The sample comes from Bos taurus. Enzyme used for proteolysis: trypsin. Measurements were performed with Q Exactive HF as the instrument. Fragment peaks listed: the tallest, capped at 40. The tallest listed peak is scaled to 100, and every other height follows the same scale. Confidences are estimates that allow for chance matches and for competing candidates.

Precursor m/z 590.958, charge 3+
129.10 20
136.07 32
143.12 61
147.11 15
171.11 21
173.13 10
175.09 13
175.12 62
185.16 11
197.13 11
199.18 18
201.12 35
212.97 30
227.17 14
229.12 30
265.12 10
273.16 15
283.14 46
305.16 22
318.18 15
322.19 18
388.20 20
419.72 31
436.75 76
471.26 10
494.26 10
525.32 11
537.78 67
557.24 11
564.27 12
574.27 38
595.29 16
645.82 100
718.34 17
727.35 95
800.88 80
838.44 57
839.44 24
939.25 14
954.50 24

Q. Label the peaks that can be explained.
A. 175.12: y1; 436.75: y7(2+); 537.78: y9(2+); 595.29: y10(2+); 645.82: y11(2+); 727.35: y12(2+); 800.88: y13(2+); 171.11: b2; 318.18: b3; 718.34: y12-H2O(2+); 143.12: a2; 199.18: internal IL-CO; 227.17: internal IL; 265.12: internal YT; 136.07: imm. Y

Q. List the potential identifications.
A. {"GLFYTDSN[+0.9840]GREILER": "near certain, 98%"}

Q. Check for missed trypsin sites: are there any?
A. The number of missed sites is 1: after R10.